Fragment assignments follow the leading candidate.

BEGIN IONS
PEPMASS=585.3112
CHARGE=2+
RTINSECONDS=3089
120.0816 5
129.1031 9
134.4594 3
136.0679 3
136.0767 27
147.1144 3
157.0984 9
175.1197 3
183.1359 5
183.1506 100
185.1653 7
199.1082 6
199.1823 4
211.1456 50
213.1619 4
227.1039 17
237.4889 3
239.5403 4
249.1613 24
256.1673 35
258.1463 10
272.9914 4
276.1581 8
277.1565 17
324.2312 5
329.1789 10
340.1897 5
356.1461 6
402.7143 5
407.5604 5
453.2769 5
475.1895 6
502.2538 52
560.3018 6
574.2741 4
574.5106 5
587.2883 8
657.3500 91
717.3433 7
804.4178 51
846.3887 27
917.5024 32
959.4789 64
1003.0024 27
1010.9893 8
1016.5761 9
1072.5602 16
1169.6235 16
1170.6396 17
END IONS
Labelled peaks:
147.1144  y1 +K
276.1581  y2 +E
502.2538  y4 +PE
717.3433  y6 +NT
846.3887  y7 +E
959.4789  y8 +I
1072.5602  y9 +I
211.1456  b2 +PI
324.2312  b3 +I
453.2769  b4 +E
129.1031  y1-H2O
258.1463  y2-H2O
183.1506  a2
199.1082  int(TP)
227.1039  int(PE)
356.1461  int(PEE)
Ranked matches:
1. PIIENTPEEK (prob. 99%)
Modified residues: none | Formula: C51H84N12O19 | Theoretical neutral mass: 1168.5976 Da | Mass error: +8.8 ppm | Matched intensity: 45% | Backbone bonds with an ion: 7 of 9 | Source protein: Methylthioribulose-1-phosphate dehydratase (APIP, Q96GX9) | Order not shown by the fragments: N5-T6, P7-E8

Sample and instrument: Sample organism: Homo sapiens. Fragmentation used: HCD.